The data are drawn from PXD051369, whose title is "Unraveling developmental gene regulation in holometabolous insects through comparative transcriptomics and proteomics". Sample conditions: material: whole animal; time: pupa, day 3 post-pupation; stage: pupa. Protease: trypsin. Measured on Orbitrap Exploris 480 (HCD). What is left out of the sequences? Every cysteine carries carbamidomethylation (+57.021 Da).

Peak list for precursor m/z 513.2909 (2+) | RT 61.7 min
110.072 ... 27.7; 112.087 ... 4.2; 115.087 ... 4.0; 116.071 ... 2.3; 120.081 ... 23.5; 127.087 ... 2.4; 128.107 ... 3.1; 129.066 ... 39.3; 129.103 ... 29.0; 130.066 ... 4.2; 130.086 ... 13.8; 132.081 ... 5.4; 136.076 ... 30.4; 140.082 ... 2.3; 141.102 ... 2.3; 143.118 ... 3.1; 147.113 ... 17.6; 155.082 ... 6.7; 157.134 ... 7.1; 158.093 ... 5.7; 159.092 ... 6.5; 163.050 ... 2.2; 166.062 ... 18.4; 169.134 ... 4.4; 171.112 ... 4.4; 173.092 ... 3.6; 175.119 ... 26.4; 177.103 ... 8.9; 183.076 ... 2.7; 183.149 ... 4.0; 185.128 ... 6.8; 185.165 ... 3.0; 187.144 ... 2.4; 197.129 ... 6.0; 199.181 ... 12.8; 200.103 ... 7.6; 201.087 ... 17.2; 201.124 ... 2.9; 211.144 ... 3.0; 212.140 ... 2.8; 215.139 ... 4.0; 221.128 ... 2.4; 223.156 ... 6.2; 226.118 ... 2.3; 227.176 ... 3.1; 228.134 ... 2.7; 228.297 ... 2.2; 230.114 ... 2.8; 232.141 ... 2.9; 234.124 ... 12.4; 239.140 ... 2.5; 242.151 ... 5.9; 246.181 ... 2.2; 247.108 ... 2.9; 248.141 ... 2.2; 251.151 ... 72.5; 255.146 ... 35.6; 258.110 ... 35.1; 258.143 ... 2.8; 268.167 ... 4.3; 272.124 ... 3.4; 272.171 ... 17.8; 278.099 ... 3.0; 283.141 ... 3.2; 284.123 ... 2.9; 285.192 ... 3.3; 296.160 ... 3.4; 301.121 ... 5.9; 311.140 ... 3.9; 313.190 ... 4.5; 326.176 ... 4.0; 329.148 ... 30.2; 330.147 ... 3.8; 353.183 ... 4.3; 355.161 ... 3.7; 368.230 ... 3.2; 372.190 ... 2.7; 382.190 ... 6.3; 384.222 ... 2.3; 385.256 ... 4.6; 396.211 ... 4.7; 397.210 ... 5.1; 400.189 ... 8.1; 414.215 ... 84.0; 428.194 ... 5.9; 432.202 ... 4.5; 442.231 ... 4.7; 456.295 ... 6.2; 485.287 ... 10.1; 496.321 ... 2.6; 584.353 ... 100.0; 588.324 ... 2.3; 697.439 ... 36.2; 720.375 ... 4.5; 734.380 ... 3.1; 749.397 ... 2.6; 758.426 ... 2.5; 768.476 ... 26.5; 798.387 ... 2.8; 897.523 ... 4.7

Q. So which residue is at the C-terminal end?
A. R, that is, arginine.

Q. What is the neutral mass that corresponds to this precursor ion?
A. It comes to 1024.567 Da, via (m/z − 1.00728) × 2.

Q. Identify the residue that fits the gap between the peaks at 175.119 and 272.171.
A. Measured gap 97.052 versus residue mass 97.053: a match to proline (P).

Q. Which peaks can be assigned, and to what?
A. {"175.12": "y1", "272.17": "y2", "385.26": "y3", "456.30": "y4", "584.35": "y6", "697.44": "y7", "768.48": "y8", "897.52": "y9", "129.07": "b2", "258.11": "b3", "329.15": "b4", "442.23": "b5", "158.09": "y1-17", "255.15": "y2-17", "368.23": "y3-17", "311.14": "b4-18", "230.11": "a3", "200.10": "int AGA", "242.15": "int IAG", "272.12": "int AEA", "313.19": "int AIAG", "112.09": "R-17 immonium"}

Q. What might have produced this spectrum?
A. GAEAIAGALPR (prob. 99%)

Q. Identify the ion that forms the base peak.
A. m/z 584.353 corresponds to y6, i.e. the last 6 residues (AGALPR), charge 1+.

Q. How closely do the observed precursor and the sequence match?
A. Computed m/z 513.2905, giving +0.7 ppm error.

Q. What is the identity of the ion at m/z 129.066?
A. m/z: 129.066 | Ion: b2 | Description: the first 2 residues (GA), charge 1+

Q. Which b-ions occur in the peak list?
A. b2, b3, b4 and b5.